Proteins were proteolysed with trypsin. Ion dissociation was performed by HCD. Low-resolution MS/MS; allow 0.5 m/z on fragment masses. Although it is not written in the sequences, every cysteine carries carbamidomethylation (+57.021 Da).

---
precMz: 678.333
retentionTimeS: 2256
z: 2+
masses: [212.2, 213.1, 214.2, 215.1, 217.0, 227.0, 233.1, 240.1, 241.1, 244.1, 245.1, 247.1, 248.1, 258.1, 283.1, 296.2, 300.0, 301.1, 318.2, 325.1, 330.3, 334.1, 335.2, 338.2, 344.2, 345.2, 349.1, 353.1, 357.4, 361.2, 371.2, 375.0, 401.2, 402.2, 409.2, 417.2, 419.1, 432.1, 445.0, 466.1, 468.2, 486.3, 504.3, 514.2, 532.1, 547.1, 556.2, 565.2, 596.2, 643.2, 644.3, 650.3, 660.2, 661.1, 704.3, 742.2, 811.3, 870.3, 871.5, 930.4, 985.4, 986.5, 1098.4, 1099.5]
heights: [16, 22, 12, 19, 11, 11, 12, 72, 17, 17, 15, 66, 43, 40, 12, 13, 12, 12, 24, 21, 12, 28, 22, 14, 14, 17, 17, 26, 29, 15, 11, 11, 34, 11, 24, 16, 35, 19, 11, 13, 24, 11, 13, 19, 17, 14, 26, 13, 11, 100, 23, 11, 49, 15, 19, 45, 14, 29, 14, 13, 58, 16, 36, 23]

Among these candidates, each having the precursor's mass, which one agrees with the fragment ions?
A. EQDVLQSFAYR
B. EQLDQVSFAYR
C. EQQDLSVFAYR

Answer: B
b and y ions matched to peaks: 6 for A, 11 for B and 7 for C.

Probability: 0.99
Peak labels: 240.1 = b2-H2O | 258.1 = b2 | 338.2 = y2 | 353.1 = b3-H2O | 371.2 = b3 | 409.2 = y3 | 468.2 = b4-H2O | 486.3 = b4 | 556.2 = y4 | 596.2 = b5-H2O | 643.2 = y5 | 644.3 = y5 isotope | 742.2 = y6 | 870.3 = y7 | 930.4 = b8-NH3 | 985.4 = y8 | 986.5 = y8 isotope | 1098.4 = y9 | 1099.5 = y9 isotope